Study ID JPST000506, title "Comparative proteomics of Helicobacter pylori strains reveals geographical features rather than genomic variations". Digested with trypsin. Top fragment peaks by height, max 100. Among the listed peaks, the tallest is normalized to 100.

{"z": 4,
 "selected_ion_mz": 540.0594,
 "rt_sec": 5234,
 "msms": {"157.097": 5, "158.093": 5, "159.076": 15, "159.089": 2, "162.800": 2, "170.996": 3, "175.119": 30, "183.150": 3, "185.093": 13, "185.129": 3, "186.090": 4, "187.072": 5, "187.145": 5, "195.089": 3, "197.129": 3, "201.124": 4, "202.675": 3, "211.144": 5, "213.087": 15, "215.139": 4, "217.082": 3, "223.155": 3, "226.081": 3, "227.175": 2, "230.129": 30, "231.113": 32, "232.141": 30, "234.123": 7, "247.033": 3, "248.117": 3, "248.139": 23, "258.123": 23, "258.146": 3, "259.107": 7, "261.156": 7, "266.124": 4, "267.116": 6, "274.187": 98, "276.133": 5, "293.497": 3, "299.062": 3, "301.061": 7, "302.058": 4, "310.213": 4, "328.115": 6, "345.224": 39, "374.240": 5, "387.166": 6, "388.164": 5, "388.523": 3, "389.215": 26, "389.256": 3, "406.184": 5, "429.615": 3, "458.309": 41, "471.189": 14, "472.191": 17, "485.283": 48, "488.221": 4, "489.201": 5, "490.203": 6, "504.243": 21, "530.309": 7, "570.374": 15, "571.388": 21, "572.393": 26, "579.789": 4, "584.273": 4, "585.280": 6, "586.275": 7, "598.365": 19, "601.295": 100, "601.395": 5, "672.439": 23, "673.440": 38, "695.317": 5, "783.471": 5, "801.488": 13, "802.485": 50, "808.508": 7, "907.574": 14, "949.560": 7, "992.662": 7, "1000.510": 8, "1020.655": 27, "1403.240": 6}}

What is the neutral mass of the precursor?
By the relation M = (m/z − 1.00728) × 4, M is 2156.208 Da.

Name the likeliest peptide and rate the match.
1) RLTNIPLVLHGASAIPDDVR, very strong, 99%

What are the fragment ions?
158.093 = y1-17, 175.119 = y1, 266.124 = internal HGA, 274.187 = y2, 310.213 = internal PLV, 328.115 = internal PDD, 389.215 = y3, 485.283 = b4, 504.243 = y4, 570.374 = a5, 584.273 = y5-17, 598.365 = b5, 601.295 = y5, 808.508 = b7, 907.574 = b8, 992.662 = a9, 1000.510 = y10, 1020.655 = b9
Likely interfering peptide: QFETLILGR, charge 2, m/z 538.81; its peaks: 232.141 = y2, 276.133 = b2, 345.224 = y3, 458.309 = y4, 672.439 = y6, 801.488 = y7